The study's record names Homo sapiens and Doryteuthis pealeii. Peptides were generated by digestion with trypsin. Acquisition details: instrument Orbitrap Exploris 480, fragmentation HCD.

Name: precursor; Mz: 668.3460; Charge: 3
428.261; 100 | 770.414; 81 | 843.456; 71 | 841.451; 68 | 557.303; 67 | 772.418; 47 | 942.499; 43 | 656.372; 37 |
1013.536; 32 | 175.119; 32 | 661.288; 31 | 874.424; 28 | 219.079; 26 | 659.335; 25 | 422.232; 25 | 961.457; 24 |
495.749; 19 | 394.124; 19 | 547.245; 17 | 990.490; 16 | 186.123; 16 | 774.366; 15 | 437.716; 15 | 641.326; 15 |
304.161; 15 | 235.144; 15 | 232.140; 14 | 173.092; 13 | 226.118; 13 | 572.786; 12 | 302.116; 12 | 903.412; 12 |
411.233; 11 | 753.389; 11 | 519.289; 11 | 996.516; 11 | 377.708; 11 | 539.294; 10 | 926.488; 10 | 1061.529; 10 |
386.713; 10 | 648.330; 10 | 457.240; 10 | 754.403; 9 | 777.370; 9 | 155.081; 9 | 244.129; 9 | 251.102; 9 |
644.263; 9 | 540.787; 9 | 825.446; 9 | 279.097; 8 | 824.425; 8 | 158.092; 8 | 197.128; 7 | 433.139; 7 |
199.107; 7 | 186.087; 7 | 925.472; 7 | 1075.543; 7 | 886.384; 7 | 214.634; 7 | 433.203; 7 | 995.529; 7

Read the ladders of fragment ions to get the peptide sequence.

The precursor's neutral mass is 2002.016 Da, given m/z 668.3460 and charge 3+.

y-ion ladder, read starting at the C-terminus, from H2O plus a proton (19.018):
y1 175.119: +156.101 = R
y2 232.140: +57.021 = G
y4 428.261: +196.121 = a mass that would fit P + V
y5 557.303: +129.042 = E
y6 656.372: +99.069 = V
y7 770.414: +114.042 = N
y8 841.451: +71.037 = A
y9 942.499: +101.048 = T
y10 1013.536: +71.037 = A
Between the last y ion and the whole peptide (MH+): 989.49 = an unread stretch

From a start of one proton (1.007), the b ions read from the N-terminal end:
b 457.240: +456.233 = an unread stretch
b 659.335: +202.095 = a mass that would fit A + M, or T + T
b 772.418: +113.083 = L/I
b 843.456: +71.038 = A
b 990.490: +147.034 = M(+15.99)
b 1061.529: +71.039 = A

Reading, N- to C-terminus: [456.233][202.095]LAM(+15.99)ATANVE[196.121]GR (unresolved stretches are given as masses). L is written for L/I.

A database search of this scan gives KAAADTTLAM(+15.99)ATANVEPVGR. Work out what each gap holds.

The gap of 456.233 is KAAAD, calculated 456.233.
The gap of 202.095 is TT, calculated 202.095.
The gap of 196.121 is PV, calculated 196.121.
Its calculated mass is 2002.015 Da, and the precursor gives 2002.016.

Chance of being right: 99%
Peak annotations: internal AT-H2O 155.08; y1-NH3 158.09; internal AT 173.09; y1 175.12; internal AN 186.09; internal PV 197.13; y4++ 214.63; internal AM(+15.99) 219.08; internal ATA-H2O 226.12; y2 232.14; internal ATA 244.13; b8-H2O++ 377.71; b8++ 386.71; y4-NH3 411.23; b9++ 422.23; y4 428.26; b5 457.24; b10++ 495.75; y5-H2O 539.29; y5 557.30; b12-H2O++ 572.79; b7-H2O 641.33; y6 656.37; b7 659.34; y7-NH3 753.39; b8-H2O 754.40; y7 770.41; b8 772.42; y8-NH3 824.43; b9-H2O 825.45; y8 841.45; b9 843.46; y9-NH3 925.47; b10-CH4SO 926.49; y9 942.50; b10 990.49; y10-H2O 995.53; y10-NH3 996.52; y10 1013.54; b11 1061.53